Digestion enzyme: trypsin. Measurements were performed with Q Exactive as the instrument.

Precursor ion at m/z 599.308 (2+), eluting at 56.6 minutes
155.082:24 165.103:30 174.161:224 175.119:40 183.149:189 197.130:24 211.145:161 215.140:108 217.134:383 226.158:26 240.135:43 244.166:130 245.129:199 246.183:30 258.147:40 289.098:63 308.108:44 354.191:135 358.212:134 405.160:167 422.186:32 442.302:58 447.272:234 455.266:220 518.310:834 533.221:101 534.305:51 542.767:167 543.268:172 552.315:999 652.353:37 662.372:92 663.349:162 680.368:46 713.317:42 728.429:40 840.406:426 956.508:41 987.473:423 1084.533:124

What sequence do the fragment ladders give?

Precursor record: m/z 599.308 | charge 2+ | neutral mass 1196.601 Da.

y series from the C-terminal end, starting value H2O + H+ (19.018):
y2 244.166: +225.148 = perhaps K + P (order unknown)
y(n) 455.266: +211.100 = perhaps N + P (order unknown)
y(n) 552.315: +97.049 = P
y(n) 680.368: +128.053 = Q
y(n) 987.473: +307.105 = perhaps C(+57.02) + F (order unknown)
y(n) 1084.533: +97.060 = P
Mass difference, last y ion to MH+: 113.08 = L/I

b ladder as read from the N-terminus, with a proton (1.007) as the base:
b2 211.145: +210.138 = perhaps L/I + P (order unknown)
b3 358.212: +147.067 = F
b(n) 840.406: +482.194 = an unassigned stretch

Given the precursor mass, the b ion at 358.212 and the y ion at 680.368 break bonds that are 160.04 apart: C(+57.02)
Given the precursor mass, the b ion at 840.406 and the y ion at 455.266 break bonds that are 97.06 apart: P
Given the precursor mass, the b ion at 840.406 and the y ion at 244.166 break bonds that are 114.04 apart: possibly N, or G + G

Partial sequence: LPFC[Carbamidomethyl]QPP<gap 114.04><gap 225.148>. L stands for leucine or isoleucine, which have the same mass.

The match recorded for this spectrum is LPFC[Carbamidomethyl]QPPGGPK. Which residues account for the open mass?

114.04 = GG (calculated 114.043)
225.148 = PK (calculated 225.148)
Peptide mass: 1196.601 Da (calculated).

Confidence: 0.99
Annotation: 155.082 is internal-PG, 183.149 is a2, 211.145 is b2, 217.134 is internal-PF-CO, 244.166 is y2, 245.129 is internal-PF, 289.098 is internal-C[Carbamidomethyl]Q, 308.108 is internal-FC[Carbamidomethyl], 358.212 is b3, 405.160 is internal-PFC[Carbamidomethyl], 455.266 is y5, 533.221 is internal-PFC[Carbamidomethyl]Q, 542.767 is y10²⁺, 543.268 is y10²⁺ iso1, 552.315 is y6, 663.349 is y7-NH3, 680.368 is y7, 840.406 is b7, 987.473 is y9, 1084.533 is y10